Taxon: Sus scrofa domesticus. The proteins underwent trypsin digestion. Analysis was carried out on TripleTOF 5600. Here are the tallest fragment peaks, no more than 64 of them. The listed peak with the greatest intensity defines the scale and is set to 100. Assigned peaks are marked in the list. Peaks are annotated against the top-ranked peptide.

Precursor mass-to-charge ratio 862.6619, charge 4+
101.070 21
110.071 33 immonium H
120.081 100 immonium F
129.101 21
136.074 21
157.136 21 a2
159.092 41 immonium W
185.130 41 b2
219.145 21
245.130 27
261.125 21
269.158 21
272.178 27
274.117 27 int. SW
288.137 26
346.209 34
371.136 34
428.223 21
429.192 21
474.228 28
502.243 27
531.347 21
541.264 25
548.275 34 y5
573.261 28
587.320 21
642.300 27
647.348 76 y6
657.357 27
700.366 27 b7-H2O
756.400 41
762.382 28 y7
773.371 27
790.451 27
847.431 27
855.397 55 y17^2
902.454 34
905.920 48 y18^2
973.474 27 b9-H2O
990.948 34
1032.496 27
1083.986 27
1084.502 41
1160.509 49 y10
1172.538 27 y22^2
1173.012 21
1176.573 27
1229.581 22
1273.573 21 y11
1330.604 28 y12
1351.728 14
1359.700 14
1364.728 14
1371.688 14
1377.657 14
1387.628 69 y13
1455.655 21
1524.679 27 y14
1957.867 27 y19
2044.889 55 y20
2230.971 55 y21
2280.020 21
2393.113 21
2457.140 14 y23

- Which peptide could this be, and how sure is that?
  ALFGTIDSWLIWSM(ox)TGGAHGGIHC(cam)TDVTNASR [99%]

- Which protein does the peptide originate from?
  glycerol kinase (A0A8D1QBY5), residues 173 to 204 (not unique: other genes encoding it, 1).

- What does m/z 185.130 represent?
  The peak at m/z 185.130 belongs to b2, i.e. the first 2 residues (AL), charge 1+.